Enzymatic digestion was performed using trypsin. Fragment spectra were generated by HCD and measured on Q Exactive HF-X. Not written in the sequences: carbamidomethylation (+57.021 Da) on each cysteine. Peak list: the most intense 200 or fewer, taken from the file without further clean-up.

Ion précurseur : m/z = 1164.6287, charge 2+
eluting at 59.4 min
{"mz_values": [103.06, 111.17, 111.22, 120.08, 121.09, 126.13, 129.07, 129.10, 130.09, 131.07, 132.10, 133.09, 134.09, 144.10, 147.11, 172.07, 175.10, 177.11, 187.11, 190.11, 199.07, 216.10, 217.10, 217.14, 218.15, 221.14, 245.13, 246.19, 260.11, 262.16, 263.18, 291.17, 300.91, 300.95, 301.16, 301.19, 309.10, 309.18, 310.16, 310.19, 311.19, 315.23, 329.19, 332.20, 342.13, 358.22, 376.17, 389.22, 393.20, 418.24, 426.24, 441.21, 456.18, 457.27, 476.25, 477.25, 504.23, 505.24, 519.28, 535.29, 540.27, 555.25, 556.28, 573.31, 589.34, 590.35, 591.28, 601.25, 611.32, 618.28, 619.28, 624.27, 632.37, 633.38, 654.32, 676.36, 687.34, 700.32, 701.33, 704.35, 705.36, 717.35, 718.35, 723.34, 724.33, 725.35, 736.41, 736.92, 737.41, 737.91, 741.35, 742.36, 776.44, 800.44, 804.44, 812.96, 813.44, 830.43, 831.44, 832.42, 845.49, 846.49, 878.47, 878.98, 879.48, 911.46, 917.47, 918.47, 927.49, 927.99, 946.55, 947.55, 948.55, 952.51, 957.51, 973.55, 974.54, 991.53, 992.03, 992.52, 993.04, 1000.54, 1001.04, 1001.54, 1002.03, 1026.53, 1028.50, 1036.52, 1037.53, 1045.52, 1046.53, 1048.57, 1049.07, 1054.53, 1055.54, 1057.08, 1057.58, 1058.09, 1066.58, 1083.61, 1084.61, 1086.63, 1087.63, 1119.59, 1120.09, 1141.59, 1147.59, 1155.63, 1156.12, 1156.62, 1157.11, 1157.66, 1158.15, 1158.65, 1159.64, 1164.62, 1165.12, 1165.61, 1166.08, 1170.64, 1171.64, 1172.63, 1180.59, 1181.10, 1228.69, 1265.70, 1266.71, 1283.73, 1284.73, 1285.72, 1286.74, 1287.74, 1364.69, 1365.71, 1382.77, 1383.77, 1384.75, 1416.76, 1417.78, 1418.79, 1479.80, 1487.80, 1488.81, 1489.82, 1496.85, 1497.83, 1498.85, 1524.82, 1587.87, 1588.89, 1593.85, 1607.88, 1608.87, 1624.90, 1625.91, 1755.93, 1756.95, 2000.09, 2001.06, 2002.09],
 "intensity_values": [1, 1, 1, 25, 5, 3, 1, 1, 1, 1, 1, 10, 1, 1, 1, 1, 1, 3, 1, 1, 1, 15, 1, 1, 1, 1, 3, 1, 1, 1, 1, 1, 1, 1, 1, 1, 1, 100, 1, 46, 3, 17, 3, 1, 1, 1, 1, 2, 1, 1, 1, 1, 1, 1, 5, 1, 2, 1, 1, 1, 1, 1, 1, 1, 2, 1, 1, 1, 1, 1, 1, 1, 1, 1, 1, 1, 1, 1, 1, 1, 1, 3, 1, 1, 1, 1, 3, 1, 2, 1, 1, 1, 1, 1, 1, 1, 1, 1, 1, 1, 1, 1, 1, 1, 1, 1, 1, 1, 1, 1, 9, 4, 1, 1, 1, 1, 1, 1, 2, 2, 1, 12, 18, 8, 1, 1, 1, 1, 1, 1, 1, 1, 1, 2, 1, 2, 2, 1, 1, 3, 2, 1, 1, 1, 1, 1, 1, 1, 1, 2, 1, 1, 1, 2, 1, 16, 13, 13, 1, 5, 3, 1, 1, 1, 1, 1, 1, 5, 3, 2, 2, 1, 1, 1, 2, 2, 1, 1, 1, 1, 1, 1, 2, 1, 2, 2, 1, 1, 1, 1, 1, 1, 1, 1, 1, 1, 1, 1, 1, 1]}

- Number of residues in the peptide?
  Peptide length = 21 residues.

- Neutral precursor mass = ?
  Take the m/z, subtract 1.00728, multiply what remains by 2, and you get 2327.243 Da.

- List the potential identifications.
  TNIPFMQNVISHPIFLSGNAK
How sure: 99%

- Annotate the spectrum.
  147.11 [y1] | 218.15 [y2] | 332.20 [y3] | 389.22 [y4] | 476.25 [y5] | 589.34 [y6] | 736.41 [y7] | 946.55 [y9] | 1083.61 [y10] | 1170.64 [y11] | 1283.73 [y12] | 1496.85 [y14] | 1624.90 [y15] | 812.96 [y15(2+)] | 1755.93 [y16] | 878.47 [y16(2+)] | 1000.54 [y18(2+)] | 1057.08 [y19(2+)] | 216.10 [b2] | 329.19 [b3] | 426.24 [b4] | 573.31 [b5] | 704.35 [b6] | 832.42 [b7] | 1045.52 [b9] | 129.10 [y1-H2O] | 130.09 [y1-NH3] | 1066.58 [y10-NH3] | 1266.71 [y12-NH3] | 1607.88 [y15-NH3] | 804.44 [y15-NH3(2+)] | 991.53 [y18-H2O(2+)] | 992.03 [y18-NH3(2+)] | 1048.57 [y19-NH3(2+)] | 199.07 [b2-NH3] | 1028.50 [b9-NH3] | 1141.59 [b10-NH3] | 1364.69 [b12-H2O] | 301.19 [a3] | 676.36 [a6] | 1155.63 [precursor-H2O(2+)] | 358.22 [internal IPF] | 376.17 [internal PFM] | 504.23 [internal PFMQ] | 618.28 [internal PFMQN] | 717.35 [internal PFMQNV] | 120.08 [immonium F] | 121.09 [immonium F iso1] | 217.10 [b2 iso1] | 477.25 [y5 iso1] | 505.24 [internal PFMQ iso1] | 590.35 [y6 iso1] | 705.36 [b6 iso1] | 718.35 [internal PFMQNV iso1] | 737.41 [y7 iso1] | 878.98 [y16(2+) iso1] | 879.48 [y16(2+) iso2] | 947.55 [y9 iso1] | 948.55 [y9 iso2] | 992.52 [y18-NH3(2+) iso1] | 1001.04 [y18(2+) iso1] | 1001.54 [y18(2+) iso2] | 1046.53 [b9 iso1] | 1049.07 [y19-NH3(2+) iso1] | 1057.58 [y19(2+) iso1] | 1058.09 [y19(2+) iso2] | 1084.61 [y10 iso1] | 1156.12 [precursor-H2O(2+) iso1] | 1156.62 [precursor-H2O(2+) iso2] | 1171.64 [y11 iso1] | 1284.73 [y12 iso1] | 1285.72 [y12 iso2] | 1286.74 [y12 iso3] | 1608.87 [y15-NH3 iso1] | 1625.91 [y15 iso1]

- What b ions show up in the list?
  b2, b3, b4, b5, b6, b7 and b9.